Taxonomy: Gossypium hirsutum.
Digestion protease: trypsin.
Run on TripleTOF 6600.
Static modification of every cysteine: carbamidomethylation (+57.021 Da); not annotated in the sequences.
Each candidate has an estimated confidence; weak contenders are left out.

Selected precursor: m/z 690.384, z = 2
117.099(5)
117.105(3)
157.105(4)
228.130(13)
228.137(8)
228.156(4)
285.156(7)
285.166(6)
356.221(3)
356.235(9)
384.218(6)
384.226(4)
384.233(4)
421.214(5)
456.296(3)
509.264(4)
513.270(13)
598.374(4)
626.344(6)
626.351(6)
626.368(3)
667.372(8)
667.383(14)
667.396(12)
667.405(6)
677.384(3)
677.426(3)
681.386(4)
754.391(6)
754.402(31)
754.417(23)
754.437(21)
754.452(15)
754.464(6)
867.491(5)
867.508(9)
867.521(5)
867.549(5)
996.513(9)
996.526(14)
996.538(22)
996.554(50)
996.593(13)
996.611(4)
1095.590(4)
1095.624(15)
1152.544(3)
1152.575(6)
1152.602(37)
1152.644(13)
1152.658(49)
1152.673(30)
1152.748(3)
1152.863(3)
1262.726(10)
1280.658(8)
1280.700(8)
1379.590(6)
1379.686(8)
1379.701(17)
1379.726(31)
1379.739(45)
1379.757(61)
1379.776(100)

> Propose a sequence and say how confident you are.
VQGVEISPNPIAR (very high)

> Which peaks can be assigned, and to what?
228.137: b2
285.156: b3
384.226: b4
456.296: y4
513.270: b5
626.351: b6
667.383: y6
681.386: precursor-H2O 2+
754.417: y7
867.508: y8
996.554: y9
1095.624: y10
1152.644: y11
1280.700: y12
1379.776: precursor

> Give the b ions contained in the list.
b2, b3, b4, b5 and b6.

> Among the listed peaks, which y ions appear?
y4, y6, y7, y8, y9, y10, y11 and y12.

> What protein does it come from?
Phosphatidylglycerol/phosphatidylinositol transfer protein DDB_G0282179 (LOC107899410, A0A1U8IXF3), residues 43 to 55; the same sequence is also encoded elsewhere (other genes: 1).

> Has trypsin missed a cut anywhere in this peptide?
No.